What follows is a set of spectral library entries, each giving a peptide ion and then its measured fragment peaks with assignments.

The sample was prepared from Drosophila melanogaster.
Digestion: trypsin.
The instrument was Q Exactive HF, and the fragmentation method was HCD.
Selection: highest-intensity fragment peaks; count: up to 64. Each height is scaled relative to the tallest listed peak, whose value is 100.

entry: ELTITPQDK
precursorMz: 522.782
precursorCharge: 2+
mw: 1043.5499
msms:
- [84.04, 15, "imm E-H2O"]
- [86.10, 100, "imm L/I"]
- [123.72, 17]
- [142.02, 16]
- [146.31, 13]
- [159.80, 13]
- [187.14, 19]
- [193.31, 18]
- [215.14, 77, "a2"]
- [218.65, 12]
- [243.14, 22, "b2"]
- [303.46, 95]
- [303.51, 49]
- [326.17, 18, "b3-H2O"]
- [393.25, 16]
- [458.26, 15, "y8 2+"]
- [487.25, 60, "y4"]
- [492.26, 24]
- [542.21, 14]
- [570.29, 13, "y5-H2O"]
- [588.30, 61, "y5"]
- [701.38, 19, "y6"]
- [758.42, 16]
- [802.43, 49, "y7"]
- [1007.36, 13]
ID confidence: 0.99

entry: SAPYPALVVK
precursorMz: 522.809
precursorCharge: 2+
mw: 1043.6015
msms:
- [72.85, 4]
- [74.27, 4]
- [84.05, 4]
- [84.08, 8, "imm K-NH3"]
- [86.10, 45, "imm L/I"]
- [87.88, 4]
- [108.74, 4]
- [120.08, 4]
- [129.10, 8, "y1-H2O"]
- [130.09, 6, "y1-NH3"]
- [131.08, 19, "a2"]
- [136.08, 10, "imm Y"]
- [142.03, 4]
- [143.12, 13]
- [147.11, 9, "y1"]
- [152.00, 4]
- [159.08, 9, "b2"]
- [169.10, 4, "int AP"]
- [171.11, 5]
- [191.67, 4]
- [233.13, 56, "int PY-CO"]
- [246.18, 5, "y2"]
- [261.12, 24, "int PY"]
- [282.18, 10, "int PAL"]
- [284.12, 5]
- [303.46, 21]
- [303.51, 12]
- [313.72, 5, "y6 2+"]
- [345.25, 5, "y3"]
- [353.26, 5]
- [373.28, 4]
- [381.25, 16, "int PALV"]
- [397.21, 4]
- [443.78, 10, "y8 2+"]
- [464.26, 4]
- [480.32, 10, "int PALVV"]
- [626.43, 100, "y6"]
- [626.54, 6]
- [641.37, 7, "int PYPALV"]
- [649.30, 4]
- [656.40, 11]
- [657.41, 14]
- [658.39, 4]
- [724.79, 4]
- [789.48, 14, "y7"]
- [886.54, 14, "y8"]
ID confidence: 0.99

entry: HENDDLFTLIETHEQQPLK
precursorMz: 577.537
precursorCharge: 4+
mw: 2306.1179
msms:
- [159.11, 26]
- [164.71, 10]
- [175.12, 8]
- [187.11, 19]
- [187.14, 21, "int TL-CO"]
- [199.18, 15]
- [211.14, 10, "int PL"]
- [214.17, 7]
- [215.14, 20, "int TL"]
- [230.06, 8]
- [239.11, 23, "a2"]
- [243.13, 11, "int IE"]
- [260.42, 7]
- [267.11, 11, "b2"]
- [277.52, 7]
- [286.18, 13]
- [303.13, 7]
- [303.46, 35]
- [303.51, 20]
- [357.25, 39, "y3"]
- [490.78, 9]
- [496.18, 17, "b4"]
- [522.32, 14]
- [611.21, 100, "b5"]
- [611.82, 25, "y10 2+"]
- [613.22, 10]
- [613.37, 9, "y5"]
- [657.68, 9]
- [668.37, 19, "y11 2+"]
- [696.30, 21, "a6"]
- [718.90, 22, "y12 2+"]
- [724.29, 87, "b6"]
- [732.45, 29]
- [733.46, 51]
- [742.41, 20, "y6"]
- [756.35, 8]
- [792.43, 9, "y13 2+"]
- [832.53, 12]
- [871.35, 15, "b7"]
- [879.47, 15, "y7"]
- [880.46, 12]
- [903.57, 12]
- [904.57, 20]
- [980.51, 21, "y8"]
- [981.53, 22]
- [1004.63, 11]
- [1109.56, 34, "y9"]
- [1222.65, 11, "y10"]
ID confidence: 0.99